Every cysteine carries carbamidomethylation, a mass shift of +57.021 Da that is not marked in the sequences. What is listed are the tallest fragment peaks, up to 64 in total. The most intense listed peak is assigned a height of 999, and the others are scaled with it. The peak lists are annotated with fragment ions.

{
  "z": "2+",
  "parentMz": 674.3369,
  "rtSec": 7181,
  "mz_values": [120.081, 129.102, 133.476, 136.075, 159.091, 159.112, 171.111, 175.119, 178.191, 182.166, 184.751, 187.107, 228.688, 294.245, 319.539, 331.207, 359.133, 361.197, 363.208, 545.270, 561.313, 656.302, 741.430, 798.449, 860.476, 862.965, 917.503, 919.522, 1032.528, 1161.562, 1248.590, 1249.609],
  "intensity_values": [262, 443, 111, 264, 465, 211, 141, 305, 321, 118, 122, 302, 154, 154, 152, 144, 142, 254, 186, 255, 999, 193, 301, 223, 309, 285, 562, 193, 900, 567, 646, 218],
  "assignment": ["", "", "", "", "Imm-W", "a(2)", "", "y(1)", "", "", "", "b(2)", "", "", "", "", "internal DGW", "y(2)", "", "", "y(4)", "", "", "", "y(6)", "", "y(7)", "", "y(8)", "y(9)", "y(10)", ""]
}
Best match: VSEDGWISLWR 0.99
PTMs: none
Calculated monoisotopic mass: 1346.6619 Da
Error: -2.0 ppm
Intensity explained: 57%
Bond coverage: 8 of 10
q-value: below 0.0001
Protein match: Mitochondrial glutathione transporter SLC25A40 (SLC25A40, Q8TBP6)
Taxon: Homo sapiens
Stretches of unproven order: W6-I7, S8-L9

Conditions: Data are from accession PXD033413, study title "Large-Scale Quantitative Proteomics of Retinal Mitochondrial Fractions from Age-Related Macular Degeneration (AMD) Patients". The sample is from Homo sapiens. Sample conditions: material: retinal pigment epithelium, organelle-enriched fraction; clinical group: no AMD (Minnesota Grading System stage 1). Peptides were generated by digestion with trypsin. Acquisition instrument: Orbitrap Fusion Lumos.